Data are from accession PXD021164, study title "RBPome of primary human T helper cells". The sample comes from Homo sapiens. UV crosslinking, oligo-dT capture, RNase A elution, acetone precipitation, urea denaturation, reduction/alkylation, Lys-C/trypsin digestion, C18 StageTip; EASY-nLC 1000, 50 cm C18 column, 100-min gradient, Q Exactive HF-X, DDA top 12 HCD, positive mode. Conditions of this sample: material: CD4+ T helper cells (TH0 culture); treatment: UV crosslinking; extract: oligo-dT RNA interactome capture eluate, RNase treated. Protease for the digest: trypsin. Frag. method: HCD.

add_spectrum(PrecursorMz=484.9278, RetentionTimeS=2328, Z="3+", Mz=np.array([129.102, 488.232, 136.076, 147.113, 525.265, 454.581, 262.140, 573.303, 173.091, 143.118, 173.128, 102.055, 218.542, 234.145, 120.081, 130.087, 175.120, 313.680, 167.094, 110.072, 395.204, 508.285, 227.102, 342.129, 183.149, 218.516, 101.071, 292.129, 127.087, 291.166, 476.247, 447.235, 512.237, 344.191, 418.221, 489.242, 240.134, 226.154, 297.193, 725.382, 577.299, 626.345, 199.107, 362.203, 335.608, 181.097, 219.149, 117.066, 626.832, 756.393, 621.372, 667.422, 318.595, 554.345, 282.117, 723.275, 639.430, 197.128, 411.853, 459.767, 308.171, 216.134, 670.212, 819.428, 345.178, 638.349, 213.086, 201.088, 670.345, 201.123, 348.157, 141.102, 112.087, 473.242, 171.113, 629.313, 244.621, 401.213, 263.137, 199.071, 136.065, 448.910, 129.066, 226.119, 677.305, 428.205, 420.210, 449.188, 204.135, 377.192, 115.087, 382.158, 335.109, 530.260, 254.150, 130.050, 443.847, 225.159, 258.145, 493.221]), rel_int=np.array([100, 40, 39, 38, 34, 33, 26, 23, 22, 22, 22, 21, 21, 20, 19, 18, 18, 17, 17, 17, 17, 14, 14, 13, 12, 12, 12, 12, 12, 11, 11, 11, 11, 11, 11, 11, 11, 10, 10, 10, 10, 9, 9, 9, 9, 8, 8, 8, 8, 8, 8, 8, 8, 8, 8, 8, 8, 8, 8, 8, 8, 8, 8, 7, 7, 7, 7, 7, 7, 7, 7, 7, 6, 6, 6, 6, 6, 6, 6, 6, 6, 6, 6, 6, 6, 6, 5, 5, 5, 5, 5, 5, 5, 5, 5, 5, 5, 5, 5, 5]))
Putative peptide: LSH(+57.02)LLSEKPEDK, probability 0.75 / (+57.02)-LSHLLSEKPEDK, probability 0.10
Localization is not certain.
Observed mass: 1451.762 Da
Peak assignments for the first candidate: 147.113 (y1) | 262.140 (y2) | 488.232 (y4) | 244.621 (y4++) | 473.242 (y8++) | 626.832 (y10++) | 418.221 (y10+++) | 670.345 (y11++) | 447.235 (y11+++) | 201.123 (b2) | 395.204 (b3) | 508.285 (b4) | 621.372 (b5) | 129.102 (y1-H2O) | 130.087 (y1-NH3) | 377.192 (b3-H2O) | 819.428 (b7-H2O) | 173.128 (a2) | 342.129 (internal PED) | 345.178 (internal SEK) | 102.055 (immonium E) | 110.072 (immonium H)